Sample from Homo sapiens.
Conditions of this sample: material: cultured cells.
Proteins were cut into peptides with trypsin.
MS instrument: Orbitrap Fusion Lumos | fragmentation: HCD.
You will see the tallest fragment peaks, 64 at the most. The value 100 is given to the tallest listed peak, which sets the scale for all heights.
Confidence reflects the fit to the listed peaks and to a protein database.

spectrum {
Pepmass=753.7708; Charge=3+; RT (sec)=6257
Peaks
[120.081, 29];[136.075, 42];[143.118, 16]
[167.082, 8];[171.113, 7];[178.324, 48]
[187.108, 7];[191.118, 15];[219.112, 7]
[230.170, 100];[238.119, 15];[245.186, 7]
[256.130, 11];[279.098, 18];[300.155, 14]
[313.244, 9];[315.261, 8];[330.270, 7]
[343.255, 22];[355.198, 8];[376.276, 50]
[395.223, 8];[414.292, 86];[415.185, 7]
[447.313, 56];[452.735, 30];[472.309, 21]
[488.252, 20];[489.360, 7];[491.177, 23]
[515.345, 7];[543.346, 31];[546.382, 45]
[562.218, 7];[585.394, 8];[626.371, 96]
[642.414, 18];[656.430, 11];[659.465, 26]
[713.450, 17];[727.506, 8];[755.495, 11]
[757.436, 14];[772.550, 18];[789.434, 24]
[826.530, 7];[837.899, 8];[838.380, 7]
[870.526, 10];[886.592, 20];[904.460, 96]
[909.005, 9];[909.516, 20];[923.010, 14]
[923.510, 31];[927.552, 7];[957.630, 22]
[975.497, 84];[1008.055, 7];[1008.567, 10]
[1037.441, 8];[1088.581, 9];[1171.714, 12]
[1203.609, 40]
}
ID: (tmt)-LAPDYDALDVANK(tmt)IGII, confident, 99%
Formula: C98[13C]8H173N21[15N]2O30; Theoretical neutral mass: 2258.2928 Da; Precursor mass error: -1.0 ppm; Share of listed intensity explained: 63%; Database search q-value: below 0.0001; From protein: Large ribosomal subunit protein uL23 (RPL23A, P62750); Species: Homo sapiens; Observed mass: 2258.291 Da; Order not fixed by the main ion series: P3-D4, I14-G15
Fragment ions:
245.19 → y2
772.55 → y5
886.59 → y6
957.63 → y7
1171.71 → y9
923.51 → y15++
343.26 → b1
414.29 → b2
626.37 → b4
789.43 → b5
904.46 → b6
975.50 → b7
1088.58 → b8
1203.61 → b9
923.01 → b13++
1008.06 → b15++
315.26 → a1
143.12 → int(VA-CO)
171.11 → int(VA)
279.10 → int(DY)
300.16 → int(DAL)
415.19 → int(DALD)
472.31 → int(NK(tmt))
491.18 → int(PDYD)
543.35 → int(ANK(tmt))
562.22 → int(PDYDA)
585.39 → int(NK(tmt)I)
642.41 → int(VANK(tmt))
656.43 → int(ANK(tmt)I)
136.08 → Imm-Y
230.17 → intact tag